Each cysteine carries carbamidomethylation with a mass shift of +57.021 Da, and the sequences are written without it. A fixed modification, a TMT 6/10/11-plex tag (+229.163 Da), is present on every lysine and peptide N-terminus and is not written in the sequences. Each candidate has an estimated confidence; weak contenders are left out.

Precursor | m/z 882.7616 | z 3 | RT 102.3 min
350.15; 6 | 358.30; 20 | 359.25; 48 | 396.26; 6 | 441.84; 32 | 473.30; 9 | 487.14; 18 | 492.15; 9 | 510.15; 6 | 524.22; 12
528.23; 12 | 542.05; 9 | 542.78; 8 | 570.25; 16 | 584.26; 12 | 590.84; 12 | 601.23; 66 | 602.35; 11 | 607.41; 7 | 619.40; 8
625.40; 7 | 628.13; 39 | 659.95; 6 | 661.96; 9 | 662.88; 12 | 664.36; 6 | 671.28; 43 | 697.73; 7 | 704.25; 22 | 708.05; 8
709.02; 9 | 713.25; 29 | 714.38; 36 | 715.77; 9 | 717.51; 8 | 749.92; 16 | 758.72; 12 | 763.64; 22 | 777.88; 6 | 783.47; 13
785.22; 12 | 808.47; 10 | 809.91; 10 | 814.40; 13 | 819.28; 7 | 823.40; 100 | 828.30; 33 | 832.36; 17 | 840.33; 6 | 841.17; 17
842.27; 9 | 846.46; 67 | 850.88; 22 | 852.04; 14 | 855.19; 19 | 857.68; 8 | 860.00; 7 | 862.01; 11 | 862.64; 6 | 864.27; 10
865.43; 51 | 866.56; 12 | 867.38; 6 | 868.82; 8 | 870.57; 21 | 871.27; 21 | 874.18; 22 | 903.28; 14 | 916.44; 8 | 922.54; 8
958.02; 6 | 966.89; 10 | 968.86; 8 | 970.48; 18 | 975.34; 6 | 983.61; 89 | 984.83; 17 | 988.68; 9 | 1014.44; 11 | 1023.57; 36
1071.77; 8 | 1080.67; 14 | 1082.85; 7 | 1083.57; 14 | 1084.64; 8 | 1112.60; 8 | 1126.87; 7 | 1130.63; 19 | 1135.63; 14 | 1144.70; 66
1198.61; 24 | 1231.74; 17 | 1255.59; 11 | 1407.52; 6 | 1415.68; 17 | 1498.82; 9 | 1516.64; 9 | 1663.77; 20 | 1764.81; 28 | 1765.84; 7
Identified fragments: 359.25 -> y3 +PSR, 487.14 -> y4 +Q, 601.23 -> y5 +N, 714.38 -> y6 +I, 441.84 -> y8^2+ +PA, 983.61 -> y9 +T, 1130.63 -> y10 +F, 1231.74 -> y11 +T, 988.68 -> y18^2+, 358.30 -> b2 +GA, 570.25 -> b4 +PD, 671.28 -> b5 +T, 970.48 -> b8 +PSD, 1083.57 -> b9 +L, 1198.61 -> b10 +D, 1255.59 -> b11 +G, 628.13 -> b11^2+, 1415.68 -> b12 +C, 1516.64 -> b13 +T, 758.72 -> b13^2+, 1663.77 -> b14 +F, 832.36 -> b14^2+, 1764.81 -> b15 +T, 966.89 -> b17^2+ +PA, 1023.57 -> b18^2+ +I, 1080.67 -> b19^2+ +N, 1144.70 -> b20^2+ +Q, 584.26 -> y5-NH3, 865.43 -> y8-NH3, 1112.60 -> y10-H2O, 607.41 -> y11-H2O^2+, 619.40 -> b11-H2O^2+, 749.92 -> b13-H2O^2+, 823.40 -> b14-H2O^2+, 922.54 -> b16-H2O^2+, 958.02 -> b17-H2O^2+, 1071.77 -> b19-H2O^2+, 1135.63 -> b20-H2O^2+, 602.35 -> y5 M+1, 866.56 -> y8-NH3 M+1, 1084.64 -> b9 M+1, 1765.84 -> b15 M+1
Proposed peptides:
- GAPDTPSDLDGCTFTPAINQPSR (high)
Mods: only the fixed ones | Calculated mass: 2645.2594 Da | Share of listed intensity explained: 59% | Bond coverage: 15 of 22 | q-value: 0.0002 | Organism: Paratrimastix pyriformis | Neutral mass: 2645.263 Da | Order not shown by the fragments: G1-A2, P3-D4, P6-D8, P16-A17, P21-R23

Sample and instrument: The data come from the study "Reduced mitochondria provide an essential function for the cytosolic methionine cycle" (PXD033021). This sample is of Paratrimastix pyriformis origin. Experimental condition: material: cells; tmt channels: differential centrifugation subcellular fractions (LOPIT). Peptides were generated by digestion with trypsin. Instrument: Orbitrap Fusion, CID. Fragments were measured at unit resolution, so match them within 0.5 m/z.